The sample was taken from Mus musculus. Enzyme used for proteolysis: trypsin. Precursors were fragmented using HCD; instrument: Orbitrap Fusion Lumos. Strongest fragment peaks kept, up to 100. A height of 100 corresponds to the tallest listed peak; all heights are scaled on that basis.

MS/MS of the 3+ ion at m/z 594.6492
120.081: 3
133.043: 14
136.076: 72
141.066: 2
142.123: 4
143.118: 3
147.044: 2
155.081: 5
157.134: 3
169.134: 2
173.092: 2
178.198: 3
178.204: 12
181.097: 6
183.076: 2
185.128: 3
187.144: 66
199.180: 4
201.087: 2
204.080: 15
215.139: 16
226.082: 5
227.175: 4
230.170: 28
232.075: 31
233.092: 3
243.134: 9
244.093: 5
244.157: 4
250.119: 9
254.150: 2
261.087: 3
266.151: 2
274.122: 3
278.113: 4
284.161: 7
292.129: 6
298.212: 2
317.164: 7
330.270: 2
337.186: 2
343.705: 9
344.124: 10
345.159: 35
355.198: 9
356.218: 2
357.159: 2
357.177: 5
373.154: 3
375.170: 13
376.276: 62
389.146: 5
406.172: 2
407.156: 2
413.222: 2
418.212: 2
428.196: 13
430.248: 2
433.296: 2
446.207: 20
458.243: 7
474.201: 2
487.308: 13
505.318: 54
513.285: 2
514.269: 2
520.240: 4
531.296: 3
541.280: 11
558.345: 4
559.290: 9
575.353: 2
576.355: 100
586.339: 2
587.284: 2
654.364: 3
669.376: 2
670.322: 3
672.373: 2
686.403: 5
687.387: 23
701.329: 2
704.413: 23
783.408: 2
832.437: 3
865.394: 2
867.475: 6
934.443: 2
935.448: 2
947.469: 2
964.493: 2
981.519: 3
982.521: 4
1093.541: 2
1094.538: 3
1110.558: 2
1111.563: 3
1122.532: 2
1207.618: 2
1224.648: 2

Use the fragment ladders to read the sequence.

The neutral mass calculated from the precursor m/z 594.6492 and charge 3+ is 1780.926 Da.

y series, read from the C-terminus, starting from water plus a proton (19.018):
y1 376.276: +357.258 = K(+229.16)
y2 505.318: +129.042 = E
y3 576.355: +71.037 = A
y4 704.413: +128.058 = Q
y5 867.475: +163.062 = Y
y6 981.519: +114.044 = N
y7 1110.558: +129.039 = E
Taking the last y ion from MH+ leaves 671.38 = a gap of unknown composition

b series, read from the N-terminus, beginning at a proton (1.007):
b2 215.139: +214.132 = a gap that may be L/I + T (this step gives no order)
b3 375.170: +160.031 = C(+57.02)
b4 446.207: +71.037 = A
b5 559.290: +113.083 = L/I
b6 672.373: +113.083 = L/I

Reading, N- to C-terminus: [214.132 Da]C[Carbamidomethyl]ALLENYQAEK[TMT6plex] (unresolved stretches are given as masses). L stands for leucine or isoleucine, which have the same mass.

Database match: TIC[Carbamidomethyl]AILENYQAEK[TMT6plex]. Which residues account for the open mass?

- TI: calculated 214.132, observed 214.132
Calculated mass 1780.923 Da; observed 1780.926 Da.

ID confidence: 0.99
Annotated peaks: 576.355: y3, 136.076: Y immonium, 187.144: a2, 376.276: y1, 505.318: y2, 345.159: internal IC[Carbamidomethyl]A, 232.075: internal C[Carbamidomethyl]A, 230.170: intact tag, 704.413: y4, 687.387: y4-NH3, 446.207: b4, 215.139: b2, 204.080: internal C[Carbamidomethyl]A-CO, 133.043: C(cam) immonium, 428.196: b4-H2O, 487.308: y2-H2O, 375.170: b3, 541.280: b5-H2O, 343.705: y4-H2O++, 559.290: b5, 250.119: internal NY-CO, 243.134: internal LE, 458.243: internal IC[Carbamidomethyl]AI, 867.475: y5, 292.129: internal YQ, 389.146: internal ENY-H2O, 357.177: internal LEN, 244.093: internal EN, 686.403: y4-H2O, 226.082: internal EN-H2O, 558.345: y3-H2O, 982.521: y6 M+1, 244.157: y2-H2O++, 520.240: internal LENY, 199.180: internal IL-CO, 227.175: internal IL, 278.113: internal NY, 981.519: y6, 654.364: b6-H2O, 185.128: internal AI, 832.437: y12-NH3++, 1094.538: y7-NH3 M+1, 157.134: internal AI-CO, 531.296: a5, 274.122: internal IC[Carbamidomethyl], 1111.563: y7 M+1, 173.092: internal AE-CO, 418.212: a4, 1093.541: y7-NH3, 406.172: internal NYQ, 298.212: internal AIL, 183.076: internal AE-H2O, 1110.558: y7, 357.159: b3-H2O, 407.156: internal ENY, 672.373: b6, 783.408: b7-H2O, 201.087: internal AE, 356.218: internal ILE, 964.493: y6-NH3